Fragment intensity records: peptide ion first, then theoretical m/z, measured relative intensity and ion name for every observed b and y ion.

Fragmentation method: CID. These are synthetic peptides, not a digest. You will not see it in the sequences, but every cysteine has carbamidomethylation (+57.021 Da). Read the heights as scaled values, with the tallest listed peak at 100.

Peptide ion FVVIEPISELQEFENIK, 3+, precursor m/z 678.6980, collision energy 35
  247.144=12 = b2+
  252.145=1 = y4++
  260.197=5 = y2+
  325.679=1 = y5++
  346.213=10 = b3+
  374.240=16 = y3+
  390.200=3 = y6++
  454.230=8 = y7++
  459.297=10 = b4+
  503.282=21 = y4+
  510.772=9 = y8++
  575.293=4 = y9++
  588.339=44 = b5+
  618.809=19 = y10++
  650.351=58 = y5+
  685.392=2 = b6+
  723.877=25 = y12++
  779.393=40 = y6+
  788.399=20 = y13++
  798.476=29 = b7+
  844.941=14 = y14++
  885.508=15 = b8+
  894.475=100 = y15++
  907.452=36 = y7+
  1014.551=33 = b9+
  1020.536=4 = y8+
  1127.635=8 = b10+
  1149.579=1 = y9+
  1236.611=3 = y10+
  1255.693=4 = b11+
  1349.695=1 = y11+
  1384.736=4 = b12+
  1446.747=1 = y12+
  1531.804=1 = b13+
  1575.790=1 = y13+
  1660.847=1 = b14+
  1774.890=1 = b15+

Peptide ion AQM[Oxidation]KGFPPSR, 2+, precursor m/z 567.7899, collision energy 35
  175.119=7 = y1+
  200.103=15 = b2+
  262.151=3 = y2+
  302.166=8 = y5++
  340.165=5 = b6++
  347.138=13 = b3+
  359.204=8 = y3+
  388.692=6 = b7++
  437.218=3 = b8++
  456.257=100 = y4+
  468.242=54 = y8++
  475.233=19 = b4+
  480.734=12 = b9++
  532.255=27 = b5+
  532.271=27 = y9++
  603.325=18 = y5+
  660.346=97 = y6+
  679.323=56 = b6+
  776.376=10 = b7+
  788.441=26 = y7+
  873.429=7 = b8+
  935.477=17 = y8+
  960.461=12 = b9+

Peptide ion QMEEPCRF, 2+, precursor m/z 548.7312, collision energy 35
  166.086=1 = y1+
  260.106=5 = b2+
  290.139=4 = y4++
  322.187=6 = y2+
  354.660=1 = y5++
  389.149=2 = b3+
  419.182=3 = y6++
  466.192=5 = b7++
  482.218=2 = y3+
  484.702=2 = y7++
  518.192=6 = b4+
  579.271=100 = y4+
  615.244=1 = b5+
  708.313=11 = y5+
  775.275=1 = b6+
  837.356=12 = y6+
  931.376=1 = b7+
  968.396=1 = y7+

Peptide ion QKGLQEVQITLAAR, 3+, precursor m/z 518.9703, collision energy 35
  159.100=1 = y3++
  175.119=6 = y1+
  214.137=2 = b4++
  246.156=12 = y2+
  257.161=2 = b2+
  266.166=4 = y5++
  278.166=2 = b5++
  314.182=2 = b3+
  317.193=39 = y3+
  322.708=9 = y6++
  342.687=10 = b6++
  386.737=12 = y7++
  392.222=33 = b7++
  427.266=8 = b4+
  430.277=51 = y4+
  436.272=11 = y8++
  456.251=46 = b8++
  500.793=35 = y9++
  512.793=44 = b9++
  531.325=100 = y5+
  555.325=17 = b5+
  563.317=32 = b10++
  564.822=7 = y10++
  619.859=22 = b11++
  621.364=3 = y11++
  644.409=65 = y6+
  649.875=4 = y12++
  655.377=16 = b12++
  684.367=11 = b6+
  690.896=4 = b13++
  713.922=5 = y13++
  772.468=47 = y7+
  783.436=15 = b7+
  871.536=2 = y8+
  911.495=7 = b8+
  1000.579=1 = y9+
  1024.579=1 = b9+
  1125.626=1 = b10+

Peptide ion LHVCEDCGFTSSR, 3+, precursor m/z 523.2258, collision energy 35
  175.095=2 = y3++
  175.119=2 = y1+
  225.619=3 = y4++
  251.150=4 = b2+
  262.151=4 = y2+
  299.153=6 = y5++
  320.150=1 = b5++
  349.183=27 = y3+
  350.219=4 = b3+
  377.663=9 = b6++
  407.679=11 = y7++
  450.231=80 = y4+
  457.678=46 = b7++
  465.193=4 = y8++
  486.189=18 = b8++
  559.723=82 = b9++
  597.299=100 = y5+
  610.247=38 = b10++
  639.292=7 = b5+
  654.321=38 = y6+
  659.264=4 = y11++
  727.793=2 = y12++
  754.319=10 = b6+
  814.351=4 = y7+
  914.349=11 = b7+
  929.378=1 = y8+
  971.371=11 = b8+
  1118.439=3 = b9+

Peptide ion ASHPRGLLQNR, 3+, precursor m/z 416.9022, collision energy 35
  145.085=1 = y2++
  159.076=2 = b2+
  175.119=4 = y1+
  197.098=1 = b4++
  209.114=1 = y3++
  265.656=2 = y4++
  275.148=1 = b5++
  289.162=1 = y2+
  296.135=8 = b3+
  303.659=1 = b6++
  322.198=1 = y5++
  350.709=1 = y6++
  360.201=3 = b7++
  393.188=18 = b4+
  417.220=1 = y3+
  428.759=2 = y7++
  477.286=100 = y8++
  480.772=1 = b9++
  530.305=3 = y4+
  545.815=28 = y9++
  549.289=1 = b5+
  589.331=4 = y10++
  606.311=1 = b6+
  643.389=1 = y5+
  700.410=1 = y6+
  719.395=1 = b7+
  832.479=1 = b8+
  856.511=1 = y7+
  953.564=1 = y8+

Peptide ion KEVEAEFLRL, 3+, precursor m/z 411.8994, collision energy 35
  129.576=1 = b2++
  132.102=3 = y1+
  179.110=1 = b3++
  201.147=12 = y3++
  243.632=3 = b4++
  258.145=1 = b2+
  274.681=80 = y4++
  279.150=10 = b5++
  288.203=23 = y2+
  339.203=20 = y5++
  343.671=51 = b6++
  357.213=9 = b3+
  374.721=10 = y6++
  401.287=63 = y3+
  417.206=11 = b7++
  439.243=1 = y7++
  473.748=13 = b8++
  486.256=28 = b4+
  488.777=3 = y8++
  548.355=100 = y4+
  551.798=24 = b9++
  557.293=43 = b5+
  677.398=6 = y5+
  686.336=54 = b6+
  748.435=1 = y6+
  833.404=3 = b7+
  877.478=1 = y7+

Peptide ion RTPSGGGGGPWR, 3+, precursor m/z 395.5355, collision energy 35
  175.119=14 = y1+
  178.108=1 = b3++
  181.103=1 = y2++
  221.624=2 = b4++
  229.629=47 = y3++
  250.135=2 = b5++
  258.140=41 = y4++
  258.156=41 = b2+
  278.646=25 = b6++
  286.651=47 = y5++
  307.156=50 = b7++
  315.161=51 = y6++
  335.667=100 = b8++
  343.672=29 = y7++
  355.209=34 = b3+
  361.198=13 = y2+
  364.178=86 = b9++
  372.183=26 = y8++
  412.704=4 = b10++
  442.241=13 = b4+
  458.251=84 = y3+
  464.225=7 = y10++
  499.262=20 = b5+
  505.744=12 = b11++
  515.273=55 = y4+
  556.284=26 = b6+
  572.294=30 = y5+
  613.305=26 = b7+
  629.315=11 = y6+
  670.327=18 = b8+
  686.337=2 = y7+
  727.348=10 = b9+
  743.358=2 = y8+
  830.390=1 = y9+